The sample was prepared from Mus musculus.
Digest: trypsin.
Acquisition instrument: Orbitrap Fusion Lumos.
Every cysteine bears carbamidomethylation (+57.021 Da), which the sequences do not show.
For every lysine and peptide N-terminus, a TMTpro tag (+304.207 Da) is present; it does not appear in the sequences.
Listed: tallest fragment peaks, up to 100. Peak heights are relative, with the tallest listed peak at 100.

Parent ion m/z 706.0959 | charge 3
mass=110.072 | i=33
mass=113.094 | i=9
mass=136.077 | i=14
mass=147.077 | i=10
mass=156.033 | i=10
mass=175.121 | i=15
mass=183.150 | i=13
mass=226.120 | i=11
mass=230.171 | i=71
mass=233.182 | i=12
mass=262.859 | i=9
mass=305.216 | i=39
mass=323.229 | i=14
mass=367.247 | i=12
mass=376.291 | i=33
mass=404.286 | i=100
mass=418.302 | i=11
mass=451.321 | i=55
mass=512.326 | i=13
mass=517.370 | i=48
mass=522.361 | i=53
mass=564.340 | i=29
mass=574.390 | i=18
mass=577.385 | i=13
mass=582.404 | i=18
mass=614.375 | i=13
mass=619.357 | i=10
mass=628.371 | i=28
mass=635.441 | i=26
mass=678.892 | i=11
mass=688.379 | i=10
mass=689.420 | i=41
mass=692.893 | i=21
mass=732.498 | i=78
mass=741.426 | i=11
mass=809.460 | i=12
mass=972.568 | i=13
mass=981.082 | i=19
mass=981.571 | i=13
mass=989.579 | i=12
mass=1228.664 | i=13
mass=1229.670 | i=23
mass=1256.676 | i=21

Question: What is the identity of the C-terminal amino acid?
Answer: It is lysine (K).

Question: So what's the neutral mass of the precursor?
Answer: The calculation (m/z − 1.00728) × 3 returns 2115.266 Da.

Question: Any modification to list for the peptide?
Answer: None to report.

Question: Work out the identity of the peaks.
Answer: 451.321 y1 +K; 522.361 y2 +A; 635.441 y3 +L; 732.498 y4 +P; 564.340 b4²⁺; 628.371 b5²⁺ +Q; 692.893 b6²⁺ +E; 741.426 b7²⁺ +P; 972.568 y6-NH3; 619.357 b5-H2O²⁺; 305.216 whole tag

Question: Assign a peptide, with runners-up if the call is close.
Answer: KNFEQEPLAK (99%)

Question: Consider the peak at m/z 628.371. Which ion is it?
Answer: The m/z 628.371 peak is b5²⁺, meaning the first 5 residues (KNFEQ), charge 2+.

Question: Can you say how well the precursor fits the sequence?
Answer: m/z (calc) = 706.0909; error = +7.0 ppm.